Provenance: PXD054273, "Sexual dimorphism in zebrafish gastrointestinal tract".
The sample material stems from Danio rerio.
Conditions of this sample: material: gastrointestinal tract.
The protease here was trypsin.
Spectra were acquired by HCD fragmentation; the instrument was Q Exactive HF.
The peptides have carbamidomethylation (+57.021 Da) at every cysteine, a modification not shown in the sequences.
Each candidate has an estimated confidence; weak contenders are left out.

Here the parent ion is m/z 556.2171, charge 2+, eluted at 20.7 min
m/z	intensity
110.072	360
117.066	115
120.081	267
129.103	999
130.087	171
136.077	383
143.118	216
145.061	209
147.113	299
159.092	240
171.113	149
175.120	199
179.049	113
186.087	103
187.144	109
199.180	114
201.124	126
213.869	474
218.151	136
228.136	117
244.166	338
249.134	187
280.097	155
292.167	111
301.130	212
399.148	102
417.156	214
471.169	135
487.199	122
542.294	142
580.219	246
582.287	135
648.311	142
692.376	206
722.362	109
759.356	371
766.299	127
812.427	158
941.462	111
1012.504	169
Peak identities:
- 179.049: y1 +C
- 280.097: y2 +T
- 417.156: y3 +H
- 580.219: y4 +Y
- 766.299: y5 +W
- 145.061: b2 +SG
- 399.148: y3-H2O
- 117.066: a2
- 110.072: imm H
- 136.077: imm Y
- 159.092: imm W
First choice: SGSNWYHTC (prob. 0.99)
Modifications: only the fixed ones
Theoretical neutral mass: 1110.4189 Da
Error: +0.7 ppm
Share of listed intensity explained: 27%
Cleavages seen: 6 of 8
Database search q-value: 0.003
Protein match: pancreatic elastase II (ela2l, Q7SZ51)
Location: 50-58
Residues the ladder does not order: S1-G2, S3-N4